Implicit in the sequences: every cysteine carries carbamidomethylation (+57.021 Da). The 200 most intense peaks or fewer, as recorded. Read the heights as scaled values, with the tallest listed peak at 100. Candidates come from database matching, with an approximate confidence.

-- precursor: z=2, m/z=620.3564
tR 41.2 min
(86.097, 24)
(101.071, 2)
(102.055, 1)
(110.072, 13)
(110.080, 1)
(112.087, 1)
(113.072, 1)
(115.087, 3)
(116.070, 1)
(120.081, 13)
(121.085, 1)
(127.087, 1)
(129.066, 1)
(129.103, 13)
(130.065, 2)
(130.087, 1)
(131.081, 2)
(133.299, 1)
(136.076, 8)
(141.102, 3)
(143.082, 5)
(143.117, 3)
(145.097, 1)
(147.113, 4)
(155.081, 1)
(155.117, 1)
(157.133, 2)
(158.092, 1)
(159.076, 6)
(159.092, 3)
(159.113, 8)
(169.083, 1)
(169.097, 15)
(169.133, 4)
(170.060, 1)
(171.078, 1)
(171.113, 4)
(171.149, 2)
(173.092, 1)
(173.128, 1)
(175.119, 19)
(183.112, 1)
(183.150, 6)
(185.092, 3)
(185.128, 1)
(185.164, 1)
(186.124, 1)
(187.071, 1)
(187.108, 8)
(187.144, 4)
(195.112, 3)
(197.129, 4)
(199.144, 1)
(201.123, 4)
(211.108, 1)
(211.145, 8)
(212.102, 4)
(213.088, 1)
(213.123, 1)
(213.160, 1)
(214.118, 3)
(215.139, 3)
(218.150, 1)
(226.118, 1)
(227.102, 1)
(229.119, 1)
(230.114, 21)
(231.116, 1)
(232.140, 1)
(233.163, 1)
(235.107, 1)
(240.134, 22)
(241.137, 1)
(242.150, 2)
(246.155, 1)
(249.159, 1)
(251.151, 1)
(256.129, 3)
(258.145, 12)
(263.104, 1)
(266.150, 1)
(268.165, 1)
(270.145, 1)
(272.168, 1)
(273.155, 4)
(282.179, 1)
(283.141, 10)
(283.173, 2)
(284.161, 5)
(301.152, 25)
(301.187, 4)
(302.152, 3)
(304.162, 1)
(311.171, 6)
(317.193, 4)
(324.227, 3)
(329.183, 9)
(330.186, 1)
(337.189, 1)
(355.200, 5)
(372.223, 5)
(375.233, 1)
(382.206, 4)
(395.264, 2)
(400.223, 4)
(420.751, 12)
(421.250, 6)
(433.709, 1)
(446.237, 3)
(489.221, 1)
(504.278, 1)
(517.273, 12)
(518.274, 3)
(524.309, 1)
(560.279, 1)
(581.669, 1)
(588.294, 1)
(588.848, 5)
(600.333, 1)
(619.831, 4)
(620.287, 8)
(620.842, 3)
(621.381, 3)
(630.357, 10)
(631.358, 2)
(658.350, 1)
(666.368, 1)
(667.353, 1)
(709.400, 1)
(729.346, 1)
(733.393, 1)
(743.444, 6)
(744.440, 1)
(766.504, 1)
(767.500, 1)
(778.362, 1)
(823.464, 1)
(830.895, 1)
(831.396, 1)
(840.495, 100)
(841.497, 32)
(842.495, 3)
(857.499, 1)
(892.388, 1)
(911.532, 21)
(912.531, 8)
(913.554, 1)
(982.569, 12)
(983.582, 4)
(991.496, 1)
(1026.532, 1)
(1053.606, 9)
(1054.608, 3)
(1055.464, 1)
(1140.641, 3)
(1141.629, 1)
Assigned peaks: y1 = 175.119 | y2 = 246.155 | y3 = 317.193 | y4 = 446.237 | y5 = 517.273 | y6 = 630.357 | y7 = 743.444 | y7 2+ = 372.223 | y8 = 840.495 | y8 2+ = 420.751 | y9 = 911.532 | y10 = 982.569 | y11 = 1053.606 | y12 = 1140.641 | b2 = 187.108 | b3 = 258.145 | b4 = 329.183 | b5 = 400.223 | y1-NH3 = 158.092 | y8-NH3 = 823.464 | b2-H2O = 169.097 | b3-H2O = 240.134 | b4-H2O = 311.171 | b5-H2O = 382.206 | a2 = 159.113 | a4 = 301.187 | int AA-CO = 115.087 | int SA-CO = 131.081 | int AA = 143.082 | int IA-CO = 157.133 | int SA = 159.076 | int PL-CO = 183.150 | int IA = 185.128 | int PL = 211.145 | int SAA-H2O = 212.102 | int AAA = 214.118 | int SAA = 230.114 | int APL = 282.179 | int SAAA = 301.152 | int PLI = 324.227 | int APLI = 395.264 | int PLIAE = 524.309 | imm L/I = 86.097 | imm E = 102.055 | imm R-NH3 = 112.087 | int SAA isotope = 231.116 | b3-H2O isotope = 241.137 | int SAAA isotope = 302.152 | b4 isotope = 330.186 | y8 2+ isotope = 421.250 | y5 isotope = 518.274 | y6 isotope = 631.358 | y8 isotope = 841.497 | y8 2nd isotope = 842.495 | y9 isotope = 912.531 | y11 isotope = 1054.608
Potential peptides:
* VSAAAPLIAEAAR [0.99]
Elemental formula: C54H94N16O17; Calculated monoisotopic mass: 1238.6983 Da; Precursor mass error: -0.0 ppm; Cleavages seen: 12 of 12; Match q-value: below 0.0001; Order not shown by the fragments: none

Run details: Source organism: Frankia alni ACN14a. Experimental condition: strain: ACN14a. The digestion used trypsin. MS instrument: Q Exactive.